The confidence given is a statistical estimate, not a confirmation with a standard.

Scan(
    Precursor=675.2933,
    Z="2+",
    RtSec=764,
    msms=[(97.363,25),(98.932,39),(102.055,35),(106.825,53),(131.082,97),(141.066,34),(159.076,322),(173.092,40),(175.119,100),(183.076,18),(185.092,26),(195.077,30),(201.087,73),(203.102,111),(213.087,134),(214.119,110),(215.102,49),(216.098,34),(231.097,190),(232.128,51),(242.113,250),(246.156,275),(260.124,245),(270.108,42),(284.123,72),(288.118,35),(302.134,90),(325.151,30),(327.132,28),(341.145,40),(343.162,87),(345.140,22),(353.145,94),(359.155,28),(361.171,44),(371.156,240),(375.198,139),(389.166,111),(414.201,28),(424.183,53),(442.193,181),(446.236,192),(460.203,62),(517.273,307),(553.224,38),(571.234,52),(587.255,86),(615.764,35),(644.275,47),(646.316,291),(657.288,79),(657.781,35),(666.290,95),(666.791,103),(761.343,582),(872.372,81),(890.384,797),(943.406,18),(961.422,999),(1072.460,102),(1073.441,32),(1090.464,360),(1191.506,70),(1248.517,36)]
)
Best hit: TGTEAEDEAAEAR
Match confidence: 0.99
PTMs: none
Precursor mass error: -1.6 ppm
Matched intensity: 89%
From protein: Uncharacterized protein (Pden_0427, A1AZ47)
Residues: 303-315
Organism: Paracoccus denitrificans
Neutral mass: 1348.572 Da
Order taken from the database: T1-G2
Peaks accounted for:
ion	m/z
imm(E)	102.055
a2	131.082
b2-H2O	141.066
b2	159.076
EA-CO internal	173.092
y1	175.119
EA-H2O internal	183.076
EA internal	201.087
TE-CO internal	203.102
TE-H2O internal	213.087
TE internal	231.097
a3	232.128
b3-H2O	242.113
y2	246.156
b3	260.124
GTE-H2O internal	270.108
TEA-H2O internal	284.123
GTE internal	288.118
TEA internal	302.134
AAEA internal	343.162
GTEA internal	359.155
a4	361.171
b4-H2O	371.156
y3	375.198
b4	389.166
b5-H2O	442.193
y4	446.236
b5	460.203
y5	517.273
b6-H2O	571.234
y11-H2O^2	587.255
y12-H2O^2	615.764
y6	646.316
p-H2O^2	666.290
p-H2O^2 iso1	666.791
y7	761.343
y8-H2O	872.372
y8	890.384
y9-H2O	943.406
y9	961.422
y10-H2O	1072.460
y10-NH3	1073.441
y10	1090.464
y11	1191.506

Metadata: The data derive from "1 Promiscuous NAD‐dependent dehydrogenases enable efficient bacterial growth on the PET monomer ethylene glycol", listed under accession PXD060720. The specimen is from Paracoccus denitrificans SD1. Conditions of this sample: material: cells. Proteolysis: trypsin. The mass spectrometer used was Orbitrap Exploris 480, with HCD as the fragmentation method.